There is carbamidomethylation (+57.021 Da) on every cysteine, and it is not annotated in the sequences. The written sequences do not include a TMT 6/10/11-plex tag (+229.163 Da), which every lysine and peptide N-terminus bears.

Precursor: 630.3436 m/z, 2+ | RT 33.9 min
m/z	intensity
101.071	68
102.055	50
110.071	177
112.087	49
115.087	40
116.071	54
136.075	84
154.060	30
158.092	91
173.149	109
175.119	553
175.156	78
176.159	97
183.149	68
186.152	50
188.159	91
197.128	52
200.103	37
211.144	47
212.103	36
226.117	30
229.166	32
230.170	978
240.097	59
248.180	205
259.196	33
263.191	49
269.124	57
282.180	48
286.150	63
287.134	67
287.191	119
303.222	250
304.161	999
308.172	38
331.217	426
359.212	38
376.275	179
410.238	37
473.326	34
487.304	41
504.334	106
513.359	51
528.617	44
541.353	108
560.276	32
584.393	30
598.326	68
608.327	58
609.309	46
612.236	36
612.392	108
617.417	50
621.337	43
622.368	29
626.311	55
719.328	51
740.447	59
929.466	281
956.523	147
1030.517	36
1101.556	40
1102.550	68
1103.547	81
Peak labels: 101.071 -> imm. Q | 102.055 -> imm. E | 112.087 -> imm. R-NH3 | 158.092 -> y1-NH3+ | 175.119 -> y1+ | 183.149 -> int(PL-CO) | 200.103 -> int(AQ) | 211.144 -> int(PL) | 230.170 -> whole tag | 282.180 -> int(PLA) | 286.150 -> y2-H2O+ | 287.134 -> y2-NH3+ | 303.222 -> a1+ | 304.161 -> y2+ | 331.217 -> b1+ | 410.238 -> int(PLAQ) | 513.359 -> a3+ | 541.353 -> b3+ | 584.393 -> a4+ | 612.392 -> b4+ | 621.337 -> p-H2O++ | 626.311 -> int(PLAQTD) | 719.328 -> y6+ | 740.447 -> b5+ | 929.466 -> y8+ | 956.523 -> b7+
Suggested sequence: TPLAQTDER (prob. 99%)
Precursor error: +0.5 ppm | Intensity explained: 66% | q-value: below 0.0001 | Protein match: Cordon-bleu protein-like 1 (Cobll1, Q3UMF0) | Measured neutral mass: 1258.673 Da

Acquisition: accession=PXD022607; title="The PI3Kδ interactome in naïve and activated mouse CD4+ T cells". Sampled organism(s): Mus musculus. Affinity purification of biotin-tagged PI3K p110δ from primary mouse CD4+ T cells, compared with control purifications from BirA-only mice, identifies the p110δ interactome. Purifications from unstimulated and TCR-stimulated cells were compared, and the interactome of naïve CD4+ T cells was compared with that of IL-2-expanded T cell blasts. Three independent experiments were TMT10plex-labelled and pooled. Sample details: material: CD4+ T cell blasts; extract: streptavidin affinity purification; mixed: p110δ-AviTag vs control pull-down, unstimulated vs TCR-stimulated. Protease used: trypsin. Fragment spectra were generated by HCD and measured on Q Exactive Plus.